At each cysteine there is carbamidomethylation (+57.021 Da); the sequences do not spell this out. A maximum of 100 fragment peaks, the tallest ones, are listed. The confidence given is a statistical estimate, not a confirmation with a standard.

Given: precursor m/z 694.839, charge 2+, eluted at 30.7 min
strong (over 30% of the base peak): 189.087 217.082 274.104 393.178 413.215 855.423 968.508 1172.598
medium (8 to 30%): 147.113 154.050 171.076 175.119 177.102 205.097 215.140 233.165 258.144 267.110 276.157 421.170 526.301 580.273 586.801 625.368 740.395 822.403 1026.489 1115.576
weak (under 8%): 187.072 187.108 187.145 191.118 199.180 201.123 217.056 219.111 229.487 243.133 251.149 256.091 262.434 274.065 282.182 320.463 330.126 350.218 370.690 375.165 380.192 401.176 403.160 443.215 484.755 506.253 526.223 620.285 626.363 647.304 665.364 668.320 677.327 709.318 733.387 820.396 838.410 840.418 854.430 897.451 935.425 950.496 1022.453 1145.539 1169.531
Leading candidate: SEGFIDDVLHEK
Assignment confidence: 0.99
Chemical formula: C61H93N15O22; Matched intensity: 75%; Bonds covered: 10 of 11; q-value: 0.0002; Measured neutral mass: 1387.663 Da; Residues whose order the peaks leave open: S1-E2
Fragment ions:
y1: 147.113
int. GF-CO: 177.102
int. EG: 187.072
a2: 189.087
int. GF: 205.097
b2: 217.082
int. LH: 251.149
b3-H2O: 256.091
y2-H2O: 258.144
int. HE: 267.110
b3: 274.104
y2: 276.157
int. VLH: 350.218
int. LHE: 380.192
a4: 393.178
b4-H2O: 403.160
y3: 413.215
b4: 421.170
int. IDDV: 443.215
y8²⁺: 484.755
y4: 526.301
y10²⁺: 586.801
y5: 625.368
y6: 740.395
y7: 855.423
y8-H2O: 950.496
y8: 968.508
y9: 1115.576
y10: 1172.598
Probable second peptide in the scan: AFFSDSLGVCER [z=2] - y1 175.119, b2 219.111, y5 620.285, y7 820.396, y8 935.425, y9 1022.453, y10 1169.531

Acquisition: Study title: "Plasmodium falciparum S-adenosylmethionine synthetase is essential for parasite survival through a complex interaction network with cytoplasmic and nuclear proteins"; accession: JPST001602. Recorded for this sample: organism: Plasmodium falciparum; strain: NF54; extract: streptavidin pull-down of biotinylated proteins; method: nanoLC-MS/MS Orbitrap Exploris 480 DDA positive mode. The peptides come from proteins digested with trypsin. Spectra were acquired by HCD fragmentation.